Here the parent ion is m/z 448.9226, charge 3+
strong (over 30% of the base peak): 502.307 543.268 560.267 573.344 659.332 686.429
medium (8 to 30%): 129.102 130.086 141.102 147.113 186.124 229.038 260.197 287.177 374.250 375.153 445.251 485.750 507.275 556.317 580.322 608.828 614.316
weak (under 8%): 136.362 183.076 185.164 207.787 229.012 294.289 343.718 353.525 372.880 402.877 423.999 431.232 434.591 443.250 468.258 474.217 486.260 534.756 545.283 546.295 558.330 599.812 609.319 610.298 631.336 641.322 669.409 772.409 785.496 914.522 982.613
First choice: K(+57.02)SSAEVIAQARK
ID confidence: possible
Close rivals: (+57.02)-KSSAEVIAQARK - unlikely; KSSAE(+57.02)VIAQARK - unlikely
Protein: Dihydropyrimidinase-related protein 2 (DPYSL2, Q16555) | Position in protein: 258-269 | Precursor neutral mass: 1343.746 Da
Peaks accounted for (top candidate):
573.344 → y5
659.332 → b6
686.429 → y6
502.307 → y4
560.267 → b5
129.102 → y1-H2O
287.177 → y5++
147.113 → y1
580.322 → y11++
130.086 → y1-NH3
374.250 → y3
556.317 → y5-NH3
772.409 → b7
631.336 → a6
343.718 → y6++
785.496 → y7
669.409 → y6-NH3
486.260 → b9++
443.250 → parent-NH3+++
641.322 → b6-H2O

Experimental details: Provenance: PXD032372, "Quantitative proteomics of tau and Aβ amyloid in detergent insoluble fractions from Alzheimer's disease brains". The sample comes from Homo sapiens. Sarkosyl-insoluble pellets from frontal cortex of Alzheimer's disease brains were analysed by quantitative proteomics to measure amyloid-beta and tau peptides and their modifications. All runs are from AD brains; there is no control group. Peptides were generated by digestion with Lys-N. Peptides were fragmented with HCD and the spectra were recorded on Orbitrap Eclipse.